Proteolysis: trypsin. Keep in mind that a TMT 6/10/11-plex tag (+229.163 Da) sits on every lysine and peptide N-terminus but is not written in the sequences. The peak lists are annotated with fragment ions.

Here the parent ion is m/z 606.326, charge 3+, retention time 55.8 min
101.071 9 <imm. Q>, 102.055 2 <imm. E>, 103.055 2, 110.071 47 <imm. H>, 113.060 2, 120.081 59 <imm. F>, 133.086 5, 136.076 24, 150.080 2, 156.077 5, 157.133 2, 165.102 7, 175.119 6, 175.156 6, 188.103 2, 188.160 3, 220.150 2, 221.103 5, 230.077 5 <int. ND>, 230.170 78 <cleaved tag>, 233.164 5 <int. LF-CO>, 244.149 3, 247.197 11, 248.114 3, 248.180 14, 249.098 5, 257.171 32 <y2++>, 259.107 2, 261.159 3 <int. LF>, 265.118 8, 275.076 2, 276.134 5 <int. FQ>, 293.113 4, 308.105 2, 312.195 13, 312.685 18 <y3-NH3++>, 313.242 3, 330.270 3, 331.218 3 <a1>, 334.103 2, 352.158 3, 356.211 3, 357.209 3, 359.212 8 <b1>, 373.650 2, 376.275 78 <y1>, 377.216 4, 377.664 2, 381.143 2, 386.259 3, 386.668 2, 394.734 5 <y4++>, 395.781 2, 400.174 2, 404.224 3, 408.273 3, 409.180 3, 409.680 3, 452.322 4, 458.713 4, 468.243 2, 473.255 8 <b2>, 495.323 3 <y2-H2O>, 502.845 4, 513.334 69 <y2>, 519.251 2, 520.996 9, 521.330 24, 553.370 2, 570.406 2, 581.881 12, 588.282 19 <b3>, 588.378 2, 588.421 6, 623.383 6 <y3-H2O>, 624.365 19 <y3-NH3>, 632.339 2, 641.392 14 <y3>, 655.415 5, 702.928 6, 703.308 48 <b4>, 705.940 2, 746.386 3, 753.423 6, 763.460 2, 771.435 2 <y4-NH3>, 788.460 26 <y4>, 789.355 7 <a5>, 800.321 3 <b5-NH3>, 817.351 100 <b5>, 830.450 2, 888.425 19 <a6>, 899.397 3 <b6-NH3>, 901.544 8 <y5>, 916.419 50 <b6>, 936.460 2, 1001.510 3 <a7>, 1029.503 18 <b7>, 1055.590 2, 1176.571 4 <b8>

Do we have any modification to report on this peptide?
No modification to report.

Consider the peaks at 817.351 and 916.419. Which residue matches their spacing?
The distance between the peaks is 99.068, which fits the residue mass of valine (V), 99.068.

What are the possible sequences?
ENDDNVLFQHK
Assignment confidence: 99%

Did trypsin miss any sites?
None.

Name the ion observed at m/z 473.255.
m/z 473.255 represents b2, namely the first 2 residues (EN), charge 1+.

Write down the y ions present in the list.
y1, y2, y3, y4 and y5.